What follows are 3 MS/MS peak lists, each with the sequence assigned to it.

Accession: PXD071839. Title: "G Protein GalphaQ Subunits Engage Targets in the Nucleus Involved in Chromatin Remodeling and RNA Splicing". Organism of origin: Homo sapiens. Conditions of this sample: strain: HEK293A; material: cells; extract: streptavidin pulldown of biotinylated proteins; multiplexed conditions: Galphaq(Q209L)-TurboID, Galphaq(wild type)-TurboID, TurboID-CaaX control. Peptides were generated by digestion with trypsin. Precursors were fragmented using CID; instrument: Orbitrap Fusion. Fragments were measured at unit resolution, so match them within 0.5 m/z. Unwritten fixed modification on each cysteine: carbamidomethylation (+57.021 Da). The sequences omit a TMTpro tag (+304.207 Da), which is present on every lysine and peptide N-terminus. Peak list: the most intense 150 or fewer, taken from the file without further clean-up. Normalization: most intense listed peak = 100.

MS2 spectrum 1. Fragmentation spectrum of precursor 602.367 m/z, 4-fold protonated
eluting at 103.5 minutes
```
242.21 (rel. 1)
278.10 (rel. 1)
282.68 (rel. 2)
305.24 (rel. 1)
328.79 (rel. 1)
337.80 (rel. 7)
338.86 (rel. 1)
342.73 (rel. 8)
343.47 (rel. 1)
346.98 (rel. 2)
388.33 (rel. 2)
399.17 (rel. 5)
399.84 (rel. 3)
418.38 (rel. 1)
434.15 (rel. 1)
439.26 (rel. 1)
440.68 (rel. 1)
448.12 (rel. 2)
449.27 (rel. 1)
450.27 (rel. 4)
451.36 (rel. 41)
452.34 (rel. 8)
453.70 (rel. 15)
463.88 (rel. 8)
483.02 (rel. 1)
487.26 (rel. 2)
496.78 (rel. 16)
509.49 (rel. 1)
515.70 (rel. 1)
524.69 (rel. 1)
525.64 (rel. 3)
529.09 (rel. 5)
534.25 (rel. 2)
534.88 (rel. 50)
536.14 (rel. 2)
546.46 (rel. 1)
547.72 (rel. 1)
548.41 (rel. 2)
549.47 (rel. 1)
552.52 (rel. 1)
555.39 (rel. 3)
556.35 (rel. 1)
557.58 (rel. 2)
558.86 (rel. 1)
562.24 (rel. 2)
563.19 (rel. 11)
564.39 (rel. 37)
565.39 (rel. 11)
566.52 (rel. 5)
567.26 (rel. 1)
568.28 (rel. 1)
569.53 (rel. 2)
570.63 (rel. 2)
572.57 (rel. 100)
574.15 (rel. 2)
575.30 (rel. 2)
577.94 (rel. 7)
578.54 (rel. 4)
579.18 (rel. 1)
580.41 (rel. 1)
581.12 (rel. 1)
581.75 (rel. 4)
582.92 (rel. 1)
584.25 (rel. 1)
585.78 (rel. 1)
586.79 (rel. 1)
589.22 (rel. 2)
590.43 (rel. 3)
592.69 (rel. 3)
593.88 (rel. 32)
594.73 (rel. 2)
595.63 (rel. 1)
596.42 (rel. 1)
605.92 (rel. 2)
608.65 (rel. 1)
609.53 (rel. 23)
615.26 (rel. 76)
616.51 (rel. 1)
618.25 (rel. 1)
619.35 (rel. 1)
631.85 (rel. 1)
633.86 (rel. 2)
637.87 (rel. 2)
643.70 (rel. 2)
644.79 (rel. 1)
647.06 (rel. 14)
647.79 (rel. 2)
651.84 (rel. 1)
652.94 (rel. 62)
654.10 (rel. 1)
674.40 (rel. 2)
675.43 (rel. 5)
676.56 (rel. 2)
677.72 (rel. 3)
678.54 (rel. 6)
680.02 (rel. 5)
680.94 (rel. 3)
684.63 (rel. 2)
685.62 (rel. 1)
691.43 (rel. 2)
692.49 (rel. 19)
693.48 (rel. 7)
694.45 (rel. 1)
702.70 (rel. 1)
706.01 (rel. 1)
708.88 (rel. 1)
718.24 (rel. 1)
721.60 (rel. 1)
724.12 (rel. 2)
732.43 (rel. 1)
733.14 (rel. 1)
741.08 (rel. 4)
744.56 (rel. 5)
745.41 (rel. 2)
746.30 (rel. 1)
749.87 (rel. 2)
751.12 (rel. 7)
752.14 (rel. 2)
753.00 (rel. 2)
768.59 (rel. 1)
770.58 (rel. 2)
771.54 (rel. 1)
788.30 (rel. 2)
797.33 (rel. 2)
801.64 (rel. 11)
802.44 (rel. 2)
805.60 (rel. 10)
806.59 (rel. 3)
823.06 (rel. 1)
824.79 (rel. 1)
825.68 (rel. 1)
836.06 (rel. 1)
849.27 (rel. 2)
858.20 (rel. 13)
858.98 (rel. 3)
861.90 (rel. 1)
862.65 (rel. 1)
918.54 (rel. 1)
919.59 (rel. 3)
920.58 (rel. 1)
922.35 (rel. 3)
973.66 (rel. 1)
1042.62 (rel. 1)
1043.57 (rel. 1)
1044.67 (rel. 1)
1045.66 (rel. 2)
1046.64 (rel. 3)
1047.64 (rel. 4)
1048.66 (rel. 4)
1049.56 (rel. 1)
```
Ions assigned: y1 +K (451.36), y2 +L (564.39), y3 +Q (692.49), y4 +L (805.60), y5 +N (919.59), y7++ +KE (741.08), b2 +LH (555.39), b6+++ (453.70), b7+++ +E (496.78), b8++ +N (801.64), b8+++ (534.88), b9++ +L (858.20), b9+++ (572.57), b10+++ +Q (615.26), b11+++ +L (652.94), y1 13C (452.34), b2 13C (556.35), y2 13C (565.39), y3 13C (693.48), y4 13C (806.59), y5 13C (920.58)
Peptide matches:
* LHELEKENLQLK [99%]
Calculated mass: 2405.4464 Da
Protein match: Girdin (CCDC88A, Q3V6T2)
Location: 377-388
Protein's organism: Homo sapiens

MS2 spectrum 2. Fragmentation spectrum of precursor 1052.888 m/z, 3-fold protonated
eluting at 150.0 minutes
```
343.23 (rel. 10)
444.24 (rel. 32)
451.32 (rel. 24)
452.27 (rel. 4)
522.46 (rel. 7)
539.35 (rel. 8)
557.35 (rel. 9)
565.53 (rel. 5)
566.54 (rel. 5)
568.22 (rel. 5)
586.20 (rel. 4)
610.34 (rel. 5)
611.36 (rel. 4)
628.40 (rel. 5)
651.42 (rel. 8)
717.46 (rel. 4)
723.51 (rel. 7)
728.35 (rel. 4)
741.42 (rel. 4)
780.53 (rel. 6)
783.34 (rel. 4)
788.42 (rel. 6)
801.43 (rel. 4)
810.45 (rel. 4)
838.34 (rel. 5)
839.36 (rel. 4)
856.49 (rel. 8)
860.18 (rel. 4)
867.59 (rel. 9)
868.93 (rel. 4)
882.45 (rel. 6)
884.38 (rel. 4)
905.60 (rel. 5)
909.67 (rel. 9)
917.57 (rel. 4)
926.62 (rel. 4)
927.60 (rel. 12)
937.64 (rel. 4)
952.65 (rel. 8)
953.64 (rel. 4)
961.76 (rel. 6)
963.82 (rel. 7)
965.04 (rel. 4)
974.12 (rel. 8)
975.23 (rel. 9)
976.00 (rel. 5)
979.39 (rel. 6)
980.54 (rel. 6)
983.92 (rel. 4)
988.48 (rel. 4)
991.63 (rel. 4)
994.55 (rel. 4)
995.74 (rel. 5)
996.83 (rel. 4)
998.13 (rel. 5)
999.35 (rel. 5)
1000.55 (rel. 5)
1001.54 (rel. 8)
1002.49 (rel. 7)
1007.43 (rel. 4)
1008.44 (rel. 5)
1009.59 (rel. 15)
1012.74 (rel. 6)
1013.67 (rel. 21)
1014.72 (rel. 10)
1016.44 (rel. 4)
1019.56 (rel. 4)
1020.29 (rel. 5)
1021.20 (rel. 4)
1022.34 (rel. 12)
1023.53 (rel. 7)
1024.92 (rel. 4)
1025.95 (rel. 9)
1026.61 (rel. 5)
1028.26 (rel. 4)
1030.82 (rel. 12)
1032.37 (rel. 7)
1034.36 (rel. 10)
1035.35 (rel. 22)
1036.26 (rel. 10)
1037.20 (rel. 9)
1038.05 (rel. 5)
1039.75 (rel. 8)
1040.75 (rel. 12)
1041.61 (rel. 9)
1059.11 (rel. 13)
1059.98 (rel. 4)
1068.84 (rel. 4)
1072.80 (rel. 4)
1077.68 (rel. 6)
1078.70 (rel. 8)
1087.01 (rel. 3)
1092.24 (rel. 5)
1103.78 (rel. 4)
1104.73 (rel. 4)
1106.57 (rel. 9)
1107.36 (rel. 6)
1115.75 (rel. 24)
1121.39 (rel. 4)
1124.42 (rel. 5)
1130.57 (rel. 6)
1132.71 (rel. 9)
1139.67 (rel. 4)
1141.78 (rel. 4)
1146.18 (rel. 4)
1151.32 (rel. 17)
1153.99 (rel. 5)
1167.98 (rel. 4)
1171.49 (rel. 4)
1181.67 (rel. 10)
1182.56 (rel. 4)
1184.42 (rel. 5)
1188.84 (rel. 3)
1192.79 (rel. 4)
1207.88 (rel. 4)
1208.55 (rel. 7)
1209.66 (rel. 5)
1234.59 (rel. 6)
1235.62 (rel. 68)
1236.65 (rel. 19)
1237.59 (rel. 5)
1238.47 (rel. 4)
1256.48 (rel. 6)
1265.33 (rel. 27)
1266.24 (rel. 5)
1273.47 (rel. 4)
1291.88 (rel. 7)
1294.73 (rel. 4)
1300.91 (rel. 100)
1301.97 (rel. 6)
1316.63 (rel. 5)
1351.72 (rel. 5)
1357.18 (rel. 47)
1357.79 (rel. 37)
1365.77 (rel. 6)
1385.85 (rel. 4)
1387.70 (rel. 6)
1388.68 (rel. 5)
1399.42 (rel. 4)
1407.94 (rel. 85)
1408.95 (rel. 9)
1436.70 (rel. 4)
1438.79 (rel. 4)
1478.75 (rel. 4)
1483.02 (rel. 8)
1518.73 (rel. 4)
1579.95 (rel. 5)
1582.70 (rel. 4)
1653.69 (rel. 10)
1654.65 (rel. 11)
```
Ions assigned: y3 +PAR (343.23), y4 +T (444.24), y5 +L (557.35), y6 +A (628.40), y7 +L (741.42), y8 +D (856.49), y9 +A (927.60), y10 +L (1040.75), y11 +V (1139.67), y14 +DLA (1438.79), y20++ (1025.95), b7 (1106.57), b8 +E (1235.62), b16++ (1009.59), b17++ +V (1059.11), b18++ +L (1115.75), b19++ +A (1151.32), b21++ +DL (1265.33), b22++ +A (1300.91), b23++ +L (1357.18), b24++ +T (1407.94), y5-H2O (539.35), y6-H2O (610.34), y7-H2O (723.51), y19-H2O++ (952.65), y23-H2O++ (1181.67), b26-H2O++ (1483.02), y10 13C (1041.61), b8 13C (1236.65)
Peptide matches:
* LTEEEEAEPGTEVDLAVLADLALTPAR [90%]
Calculated mass: 3155.6410 Da
Protein match: Histone-lysine N-methyltransferase SETD1A (SETD1A, O15047)
Location: 1239-1265
Protein's organism: Homo sapiens

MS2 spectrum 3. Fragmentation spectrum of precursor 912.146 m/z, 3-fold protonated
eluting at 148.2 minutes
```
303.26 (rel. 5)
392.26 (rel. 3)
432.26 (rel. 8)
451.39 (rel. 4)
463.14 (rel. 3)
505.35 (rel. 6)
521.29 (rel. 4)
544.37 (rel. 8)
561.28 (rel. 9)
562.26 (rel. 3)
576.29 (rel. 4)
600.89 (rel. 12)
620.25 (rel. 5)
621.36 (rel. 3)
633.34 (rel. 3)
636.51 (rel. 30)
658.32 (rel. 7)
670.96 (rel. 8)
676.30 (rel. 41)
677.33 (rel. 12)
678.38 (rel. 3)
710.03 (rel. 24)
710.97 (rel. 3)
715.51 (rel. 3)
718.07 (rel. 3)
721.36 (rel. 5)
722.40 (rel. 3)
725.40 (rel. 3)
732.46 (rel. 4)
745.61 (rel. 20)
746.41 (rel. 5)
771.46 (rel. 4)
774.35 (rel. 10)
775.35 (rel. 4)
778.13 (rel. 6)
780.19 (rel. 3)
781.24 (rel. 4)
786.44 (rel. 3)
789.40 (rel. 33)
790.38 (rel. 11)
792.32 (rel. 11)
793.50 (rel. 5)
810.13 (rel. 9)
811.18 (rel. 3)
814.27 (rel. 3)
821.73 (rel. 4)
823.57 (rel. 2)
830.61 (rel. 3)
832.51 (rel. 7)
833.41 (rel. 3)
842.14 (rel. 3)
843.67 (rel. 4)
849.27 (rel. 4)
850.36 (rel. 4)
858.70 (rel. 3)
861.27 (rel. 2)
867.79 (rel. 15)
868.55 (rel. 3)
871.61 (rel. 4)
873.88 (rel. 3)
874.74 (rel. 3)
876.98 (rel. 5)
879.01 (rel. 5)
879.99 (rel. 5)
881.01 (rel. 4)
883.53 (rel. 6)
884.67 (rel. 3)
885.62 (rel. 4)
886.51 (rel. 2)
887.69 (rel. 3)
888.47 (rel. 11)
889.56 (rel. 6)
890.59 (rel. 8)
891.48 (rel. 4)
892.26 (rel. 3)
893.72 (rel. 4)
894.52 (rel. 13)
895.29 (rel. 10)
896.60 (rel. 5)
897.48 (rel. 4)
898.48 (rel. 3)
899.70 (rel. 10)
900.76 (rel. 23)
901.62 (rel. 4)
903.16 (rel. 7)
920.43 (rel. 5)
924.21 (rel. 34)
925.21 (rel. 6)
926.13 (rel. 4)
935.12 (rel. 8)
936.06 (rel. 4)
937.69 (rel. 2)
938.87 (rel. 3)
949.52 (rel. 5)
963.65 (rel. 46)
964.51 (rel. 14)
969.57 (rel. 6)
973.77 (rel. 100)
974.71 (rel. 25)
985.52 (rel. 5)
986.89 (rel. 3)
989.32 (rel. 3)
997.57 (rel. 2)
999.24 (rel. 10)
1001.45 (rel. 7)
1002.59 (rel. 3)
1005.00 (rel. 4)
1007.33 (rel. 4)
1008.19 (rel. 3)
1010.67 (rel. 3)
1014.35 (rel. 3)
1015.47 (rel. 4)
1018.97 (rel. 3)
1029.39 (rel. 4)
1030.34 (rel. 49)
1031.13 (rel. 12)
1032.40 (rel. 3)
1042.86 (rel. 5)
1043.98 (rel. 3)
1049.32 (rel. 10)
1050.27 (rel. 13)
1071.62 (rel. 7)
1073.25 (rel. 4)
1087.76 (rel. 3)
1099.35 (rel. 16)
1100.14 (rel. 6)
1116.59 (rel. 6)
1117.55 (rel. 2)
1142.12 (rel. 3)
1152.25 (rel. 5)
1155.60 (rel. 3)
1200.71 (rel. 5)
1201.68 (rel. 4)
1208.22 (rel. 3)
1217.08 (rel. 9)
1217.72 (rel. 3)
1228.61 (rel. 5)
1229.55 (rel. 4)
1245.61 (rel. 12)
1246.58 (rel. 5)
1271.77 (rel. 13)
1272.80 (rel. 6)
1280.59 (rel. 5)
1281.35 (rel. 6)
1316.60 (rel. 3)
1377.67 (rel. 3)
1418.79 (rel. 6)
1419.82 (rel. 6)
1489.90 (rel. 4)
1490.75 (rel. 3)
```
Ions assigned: y3 +GAR (303.26), y4 +E (432.26), y5 +E (561.28), y6 +D (676.30), y7 +L (789.40), y8 +V (888.47), y10 +DL (1116.59), y11 +E (1245.61), y12 +A (1316.60), b1 +S (392.26), b2 +L (505.35), b4 +PL (715.51), b8 (1200.71), b8++ (600.89), b9 +A (1271.77), b9++ (636.51), b10 +F (1418.79), b10++ (710.03), b11 +A (1489.90), b11++ (745.61), b12++ +E (810.13), b13++ +D (867.79), b14++ +L (924.21), b15++ +V (973.77), b16++ +L (1030.34), b19++ +DEE (1217.08), b7++ or y5-NH3 (544.37), y5 13C (562.26), y6 13C (677.33), y7 13C (790.38), y8 13C (889.56), y10 13C (1117.55), b8 13C (1201.68), y11 13C (1246.58), b9 13C (1272.80), b10 13C (1419.82), b11 13C (1490.75)
Peptide matches:
* SLPLQDELAFAEDLVLDEEGAR [99%]
Calculated mass: 2733.4033 Da
Protein match: Steroid hormone receptor ERR1 (ESRRA, P11474)
Location: 277-298
Protein's organism: Homo sapiens